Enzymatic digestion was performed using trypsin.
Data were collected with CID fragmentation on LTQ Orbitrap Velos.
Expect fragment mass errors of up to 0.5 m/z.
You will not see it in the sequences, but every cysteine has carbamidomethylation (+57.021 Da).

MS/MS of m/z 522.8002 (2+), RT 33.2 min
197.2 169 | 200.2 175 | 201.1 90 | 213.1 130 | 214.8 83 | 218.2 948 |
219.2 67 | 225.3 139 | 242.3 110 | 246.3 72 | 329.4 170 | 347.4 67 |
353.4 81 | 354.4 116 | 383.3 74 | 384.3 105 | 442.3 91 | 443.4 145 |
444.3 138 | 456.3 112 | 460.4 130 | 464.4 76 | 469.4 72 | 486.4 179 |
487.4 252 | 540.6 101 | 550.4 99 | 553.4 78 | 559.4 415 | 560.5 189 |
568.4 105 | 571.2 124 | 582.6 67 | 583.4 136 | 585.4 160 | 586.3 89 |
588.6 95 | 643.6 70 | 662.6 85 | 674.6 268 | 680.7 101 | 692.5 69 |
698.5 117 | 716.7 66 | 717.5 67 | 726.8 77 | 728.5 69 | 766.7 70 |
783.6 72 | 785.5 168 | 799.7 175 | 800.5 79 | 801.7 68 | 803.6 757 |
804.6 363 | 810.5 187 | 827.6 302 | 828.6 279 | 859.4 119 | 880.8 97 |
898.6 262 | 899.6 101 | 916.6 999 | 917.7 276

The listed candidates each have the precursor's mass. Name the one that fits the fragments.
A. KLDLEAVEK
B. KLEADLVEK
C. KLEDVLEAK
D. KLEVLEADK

C, that is, KLEDVLEAK. The b and y ions that match come to 4 for A, 6 for B, 13 for C and 7 for D.

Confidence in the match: 0.99
Fragment matches:
y(2)-H2O: 200.2
y(2): 218.2
b(2)-NH3: 225.3
b(2): 242.3
y(3): 347.4
b(3)-H2O: 353.4
b(3)-NH3: 354.4
y(4): 460.4
b(4)-NH3: 469.4
b(4): 486.4
y(5): 559.4
y(5) 13C: 560.5
b(5)-NH3: 568.4
b(5): 585.4
y(6): 674.6
b(6): 698.5
y(7)-H2O: 785.5
y(7): 803.6
y(7) 13C: 804.6
b(7)-NH3: 810.5
b(7): 827.6
b(8): 898.6
y(8): 916.6
y(8) 13C: 917.7